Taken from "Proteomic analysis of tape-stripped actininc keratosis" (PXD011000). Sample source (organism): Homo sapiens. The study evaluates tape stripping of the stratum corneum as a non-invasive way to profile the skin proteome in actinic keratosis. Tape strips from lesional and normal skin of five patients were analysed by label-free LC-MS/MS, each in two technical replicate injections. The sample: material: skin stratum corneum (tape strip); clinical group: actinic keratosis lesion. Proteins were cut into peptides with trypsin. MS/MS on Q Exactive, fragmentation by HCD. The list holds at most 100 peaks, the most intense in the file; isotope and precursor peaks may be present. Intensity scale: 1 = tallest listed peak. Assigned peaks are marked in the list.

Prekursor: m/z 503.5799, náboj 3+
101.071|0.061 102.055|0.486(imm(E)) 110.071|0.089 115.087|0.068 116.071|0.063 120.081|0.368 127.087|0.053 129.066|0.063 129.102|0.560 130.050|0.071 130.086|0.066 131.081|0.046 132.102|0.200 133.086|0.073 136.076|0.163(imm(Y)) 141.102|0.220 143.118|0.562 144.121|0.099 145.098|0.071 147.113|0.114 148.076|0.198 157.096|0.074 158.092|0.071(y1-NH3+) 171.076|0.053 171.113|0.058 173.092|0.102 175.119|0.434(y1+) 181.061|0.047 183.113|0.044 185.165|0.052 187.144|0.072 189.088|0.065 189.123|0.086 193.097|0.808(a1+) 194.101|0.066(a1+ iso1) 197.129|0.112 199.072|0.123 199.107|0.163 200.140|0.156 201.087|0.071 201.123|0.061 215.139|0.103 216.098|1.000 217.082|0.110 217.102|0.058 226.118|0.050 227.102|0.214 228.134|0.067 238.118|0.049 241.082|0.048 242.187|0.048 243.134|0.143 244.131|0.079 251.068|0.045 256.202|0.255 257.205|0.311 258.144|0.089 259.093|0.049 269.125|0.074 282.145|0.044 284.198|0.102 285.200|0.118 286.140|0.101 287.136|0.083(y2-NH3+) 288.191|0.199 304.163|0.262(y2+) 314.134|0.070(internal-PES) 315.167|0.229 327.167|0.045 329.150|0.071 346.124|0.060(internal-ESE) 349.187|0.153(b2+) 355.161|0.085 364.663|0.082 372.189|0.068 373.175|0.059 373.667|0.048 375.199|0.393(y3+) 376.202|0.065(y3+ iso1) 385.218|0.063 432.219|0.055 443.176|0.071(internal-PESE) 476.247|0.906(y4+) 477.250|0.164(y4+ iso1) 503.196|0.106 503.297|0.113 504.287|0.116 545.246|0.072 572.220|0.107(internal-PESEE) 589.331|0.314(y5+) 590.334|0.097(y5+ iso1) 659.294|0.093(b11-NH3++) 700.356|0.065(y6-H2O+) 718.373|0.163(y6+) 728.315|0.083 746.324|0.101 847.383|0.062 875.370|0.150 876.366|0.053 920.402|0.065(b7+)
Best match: [Carbamidomethyl]-YKPESEELTAER, 0.70
Observed mass: 1507.718 Da